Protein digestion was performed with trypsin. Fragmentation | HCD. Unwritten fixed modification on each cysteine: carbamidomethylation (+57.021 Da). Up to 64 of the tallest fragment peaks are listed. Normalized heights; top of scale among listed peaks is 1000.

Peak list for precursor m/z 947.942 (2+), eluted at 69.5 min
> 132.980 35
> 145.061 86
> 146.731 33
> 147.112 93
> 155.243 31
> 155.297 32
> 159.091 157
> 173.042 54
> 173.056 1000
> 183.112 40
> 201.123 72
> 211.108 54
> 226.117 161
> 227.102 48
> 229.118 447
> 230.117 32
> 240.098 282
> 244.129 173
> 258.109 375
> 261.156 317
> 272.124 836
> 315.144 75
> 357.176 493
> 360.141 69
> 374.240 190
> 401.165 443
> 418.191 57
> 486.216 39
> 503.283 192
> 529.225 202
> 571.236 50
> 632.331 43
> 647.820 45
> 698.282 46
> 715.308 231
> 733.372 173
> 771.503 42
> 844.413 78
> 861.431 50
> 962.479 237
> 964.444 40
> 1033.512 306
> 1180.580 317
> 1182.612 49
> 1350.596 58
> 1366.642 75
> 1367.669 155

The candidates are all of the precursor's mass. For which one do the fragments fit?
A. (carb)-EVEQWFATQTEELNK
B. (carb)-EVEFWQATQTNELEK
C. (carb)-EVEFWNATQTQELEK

Selected: A, (carb)-EVEQWFATQTEELNK. b and y ions matched: 15 for A, 9 for B and 4 for C.

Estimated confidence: firm, 99%
Labelled peaks: y(1) 147.112, y(2) 261.156, y(3) 374.240, y(4) 503.283, y(5) 632.331, y(6) 733.372, y(7) 861.431, y(8) 962.479, y(9) 1033.512, y(10) 1180.580, b(1) 173.056, b(2) 272.124, b(3) 401.165, b(4) 529.225, b(5) 715.308, b(5)-NH3 698.282, a(1) 145.061, a(2) 244.129, int(VE-CO) 201.123, int(VE-H2O) 211.108, int(VE) 229.118, int(EQ-H2O) 240.098, int(EQ) 258.109, int(QW) 315.144, int(VEQ) 357.176, int(TEE) 360.141, int(EELN) 486.216, imm(W) 159.091